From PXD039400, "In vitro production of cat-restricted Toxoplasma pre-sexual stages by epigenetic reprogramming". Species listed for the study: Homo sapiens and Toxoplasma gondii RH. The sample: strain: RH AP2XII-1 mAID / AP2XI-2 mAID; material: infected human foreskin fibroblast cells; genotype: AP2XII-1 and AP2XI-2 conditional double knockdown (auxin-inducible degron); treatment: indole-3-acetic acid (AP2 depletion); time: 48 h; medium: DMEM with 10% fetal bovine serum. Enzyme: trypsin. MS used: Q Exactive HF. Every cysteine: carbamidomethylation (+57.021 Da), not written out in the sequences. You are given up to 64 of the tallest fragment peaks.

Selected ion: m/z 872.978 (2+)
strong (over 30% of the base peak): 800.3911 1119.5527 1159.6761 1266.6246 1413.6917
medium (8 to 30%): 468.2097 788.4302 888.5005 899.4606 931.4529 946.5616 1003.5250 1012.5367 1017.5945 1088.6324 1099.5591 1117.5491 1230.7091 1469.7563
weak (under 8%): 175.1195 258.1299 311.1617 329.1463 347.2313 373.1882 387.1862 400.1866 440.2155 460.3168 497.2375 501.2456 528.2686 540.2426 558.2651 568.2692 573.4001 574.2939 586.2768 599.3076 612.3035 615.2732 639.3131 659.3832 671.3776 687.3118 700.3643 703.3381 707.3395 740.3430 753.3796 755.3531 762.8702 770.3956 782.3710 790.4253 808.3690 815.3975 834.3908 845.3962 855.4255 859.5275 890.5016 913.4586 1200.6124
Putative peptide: SVAEQAAAASTNALILSK - near certain, 99%
Theoretical neutral mass: 1743.9367 Da
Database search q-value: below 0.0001
Protein match: SRS19D (BN1205_042270, B9QQ20)
Residues: 73-90
Protein's organism: Toxoplasma gondii
Neutral mass: 1743.941 Da
Stretches of unproven order: S1-E4, T11-A13, L16-K18
Peak assignments:
y12 1159.6761
y11 1088.6324
y10 1017.5945
y13 1230.7091
y9 946.5616
b9-17 782.3710
b6-18 568.2692
y14-17^2+ 671.3776
b7-18 639.3131
b6 586.2768
y4 460.3168
int. AEQ 329.1463
b5-18 497.2375
y3 347.2313
y8 859.5275
int. AEQA 400.1866
y5 573.4001
b4 387.1862